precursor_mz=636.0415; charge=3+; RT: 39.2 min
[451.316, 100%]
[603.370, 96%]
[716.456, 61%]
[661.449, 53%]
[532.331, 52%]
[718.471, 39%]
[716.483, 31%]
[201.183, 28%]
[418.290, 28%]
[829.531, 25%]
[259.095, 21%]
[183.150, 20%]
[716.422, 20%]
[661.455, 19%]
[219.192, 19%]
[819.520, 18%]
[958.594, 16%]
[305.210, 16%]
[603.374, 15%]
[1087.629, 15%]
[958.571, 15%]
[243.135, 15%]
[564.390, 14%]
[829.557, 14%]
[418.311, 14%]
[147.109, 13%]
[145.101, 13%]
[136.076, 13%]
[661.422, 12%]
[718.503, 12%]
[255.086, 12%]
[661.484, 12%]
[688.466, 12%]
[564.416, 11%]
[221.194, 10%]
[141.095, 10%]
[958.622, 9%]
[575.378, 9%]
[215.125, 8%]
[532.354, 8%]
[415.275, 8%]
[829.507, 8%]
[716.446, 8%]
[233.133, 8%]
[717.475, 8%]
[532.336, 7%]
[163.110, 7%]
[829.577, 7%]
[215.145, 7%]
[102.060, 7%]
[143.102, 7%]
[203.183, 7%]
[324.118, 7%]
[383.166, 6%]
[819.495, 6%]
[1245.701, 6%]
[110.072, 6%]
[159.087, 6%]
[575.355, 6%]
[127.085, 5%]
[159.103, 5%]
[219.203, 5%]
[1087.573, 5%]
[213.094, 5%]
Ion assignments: 451.32: y(1) +K(+304.21); 661.46: y(3) +PL; 718.47: y(4) +G; 819.52: y(5) +T; 418.29: b(1) +(+304.21)-I; 532.34: b(2) +N; 603.37: b(3) +A; 716.46: b(4) +L; 829.56: b(5) +L; 958.59: b(6) +E; 1087.63: b(7) +E; 1245.70: b(9) +TG; 575.38: a(3); 688.47: a(4); 305.21: intact tag
Potential peptides:
- (+304.21)-INALLEETGPLK(+304.21) [0.99]
Formula: C72[13C]14H148N20[15N]2O25; Error: -19.4 ppm; Matched intensity: 34%; Neutral mass: 1905.103 Da; Stretches of unproven order: P10-L11

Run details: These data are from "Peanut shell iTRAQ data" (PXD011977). Species sampled: Arachis hypogaea. The sample: run type: fraction series; material: shell; extract: high-pH reversed-phase peptide fraction; itraq channels: mixed treatment conditions. Digestion was done with trypsin. Run on TripleTOF 5600.